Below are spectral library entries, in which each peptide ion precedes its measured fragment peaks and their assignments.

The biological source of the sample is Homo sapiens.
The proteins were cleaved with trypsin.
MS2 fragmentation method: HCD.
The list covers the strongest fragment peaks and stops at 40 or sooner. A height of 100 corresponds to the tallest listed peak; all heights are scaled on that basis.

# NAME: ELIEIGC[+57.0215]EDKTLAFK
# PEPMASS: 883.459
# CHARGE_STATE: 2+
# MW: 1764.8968
129.102 (17) [y1-H2O];
130.086 (7) [y1-NH3];
147.113 (13) [y1];
197.128 (13);
199.180 (6) [internal LI-CO];
215.139 (67) [a2];
218.059 (5) [internal GC[+57.0215]];
225.123 (12) [b2-H2O];
227.175 (5) [internal LI];
243.134 (100) [b2];
294.181 (18) [y2];
310.212 (11);
338.207 (22) [b3-H2O];
356.218 (32) [b3];
365.218 (13) [y3];
372.176 (8);
457.265 (6) [a4];
462.128 (6) [internal GC[+57.0215]ED];
467.249 (9) [b4-H2O];
478.300 (6) [y4];
485.259 (21) [b4];
575.212 (4);
579.349 (10) [y5];
584.785 (9) [y10++];
641.329 (8) [y11++];
655.250 (5);
691.272 (8);
707.444 (10) [y6];
786.342 (5);
804.355 (11);
822.472 (7) [y7];
875.391 (14);
951.515 (5) [y8];
988.471 (5);
1022.458 (7);
1111.542 (8) [y9];
1168.565 (41) [y10];
1281.647 (19) [y11];
1392.670 (5) [y12-H2O];
1410.688 (16) [y12]
END
How sure: firm, 99%